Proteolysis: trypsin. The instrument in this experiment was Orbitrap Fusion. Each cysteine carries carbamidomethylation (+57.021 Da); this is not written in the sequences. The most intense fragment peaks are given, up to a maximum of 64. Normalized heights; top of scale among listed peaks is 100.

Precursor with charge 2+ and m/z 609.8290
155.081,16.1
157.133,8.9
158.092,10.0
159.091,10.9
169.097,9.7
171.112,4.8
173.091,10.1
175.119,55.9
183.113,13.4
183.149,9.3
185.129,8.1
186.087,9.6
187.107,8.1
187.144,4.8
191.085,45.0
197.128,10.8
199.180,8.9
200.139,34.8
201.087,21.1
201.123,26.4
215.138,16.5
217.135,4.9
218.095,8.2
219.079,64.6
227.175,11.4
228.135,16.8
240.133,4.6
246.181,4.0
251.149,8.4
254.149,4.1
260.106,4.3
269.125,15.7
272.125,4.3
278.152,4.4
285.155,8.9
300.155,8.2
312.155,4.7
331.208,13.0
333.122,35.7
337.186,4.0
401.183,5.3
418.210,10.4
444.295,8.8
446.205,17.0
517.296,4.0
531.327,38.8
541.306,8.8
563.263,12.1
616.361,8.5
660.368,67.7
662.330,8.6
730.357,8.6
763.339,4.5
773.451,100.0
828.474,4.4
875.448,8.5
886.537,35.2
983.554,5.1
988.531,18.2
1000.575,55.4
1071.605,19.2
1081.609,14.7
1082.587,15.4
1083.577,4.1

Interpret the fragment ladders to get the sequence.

Given a precursor m/z of 609.8290 and a charge of 2+, the neutral mass equals 1217.643 Da.

Series: y; read from: C-terminus; start: water plus a proton (19.018):
y1 175.119: +156.101 = R
y ion 331.208: +156.089 = a gap (could be R, or G + V, in either order)
y ion 444.295: +113.087 = L/I
y ion 531.327: +87.032 = S
y ion 660.368: +129.041 = E
y ion 773.451: +113.083 = L/I
y ion 886.537: +113.086 = L/I
y ion 1000.575: +114.038 = N
y ion 1071.605: +71.030 = A
Subtract the last y ion from the whole peptide (MH+): 147.05 = M(+15.99)

b fragments, read from the N-terminus, starting with one proton (1.007):
b2 219.079: +218.072 = a gap (could be A + M(+15.99), or M + S, in either order)
b3 333.122: +114.043 = N
b4 446.205: +113.083 = L/I

These singly charged ions give only part of the sequence: M[+15.9949]ANLLESL[156.089 Da]R. Leu and Ile weigh the same, so both are written L.

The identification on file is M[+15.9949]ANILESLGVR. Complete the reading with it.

156.089: GV, 156.090 by calculation
Whole peptide: calculated 1217.644 Da, measured 1217.643.

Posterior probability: 99%
Annotated peaks:
175.12 → y1
331.21 → y3
444.30 → y4
531.33 → y5
660.37 → y6
773.45 → y7
886.54 → y8
1000.58 → y9
1071.61 → y10
219.08 → b2
333.12 → b3
446.21 → b4
158.09 → y1-NH3
983.55 → y9-NH3
155.08 → b2-CH4SO
269.13 → b3-CH4SO
191.09 → a2
418.21 → a4
171.11 → internal-LG
183.11 → internal-SL-H2O
186.09 → internal-AN
199.18 → internal-IL-CO
200.14 → internal-NI-CO
201.12 → internal-SL
227.18 → internal-IL
228.14 → internal-NI